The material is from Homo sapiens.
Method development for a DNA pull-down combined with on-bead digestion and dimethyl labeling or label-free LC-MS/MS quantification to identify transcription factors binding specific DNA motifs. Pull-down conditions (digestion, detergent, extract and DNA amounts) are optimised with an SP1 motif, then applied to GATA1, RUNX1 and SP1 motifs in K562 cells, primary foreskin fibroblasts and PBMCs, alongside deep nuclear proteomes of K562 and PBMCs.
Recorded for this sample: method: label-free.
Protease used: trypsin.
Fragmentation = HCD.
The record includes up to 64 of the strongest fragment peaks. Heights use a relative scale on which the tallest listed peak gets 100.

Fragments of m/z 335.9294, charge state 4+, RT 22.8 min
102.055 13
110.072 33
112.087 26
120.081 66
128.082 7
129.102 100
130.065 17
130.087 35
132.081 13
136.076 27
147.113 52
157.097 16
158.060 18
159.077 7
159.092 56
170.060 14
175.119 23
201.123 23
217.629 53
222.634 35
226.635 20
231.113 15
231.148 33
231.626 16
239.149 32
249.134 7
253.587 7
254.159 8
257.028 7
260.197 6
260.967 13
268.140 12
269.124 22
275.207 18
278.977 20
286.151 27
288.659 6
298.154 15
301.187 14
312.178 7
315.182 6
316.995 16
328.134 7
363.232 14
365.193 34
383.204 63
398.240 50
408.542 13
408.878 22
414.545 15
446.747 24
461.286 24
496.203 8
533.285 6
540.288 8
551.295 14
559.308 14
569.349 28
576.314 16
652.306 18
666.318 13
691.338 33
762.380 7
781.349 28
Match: VERPPADDWKK
Certainty: 0.99
Molecular formula: C60H93N17O18
Calculated monoisotopic mass: 1339.6884 Da
Precursor mass error: +0.0 ppm
Bonds covered: 7 of 10
Protein's organism: Homo sapiens
Precursor neutral mass: 1339.688 Da
Order taken from the database: E2-P5
What each peak is: y1 (147.113), y2 (275.207), y3 (461.286), y3++ (231.148), y4 (576.314), y4++ (288.659), y5 (691.338), y6 (762.380), y10+++ (414.545), b7++ (383.204), y1-H2O (129.102), y1-NH3 (130.087), y3-NH3++ (222.634), a2 (201.123), PPADD internal (496.203), immonium E (102.055), immonium R-NH3 (112.087), immonium W (159.092)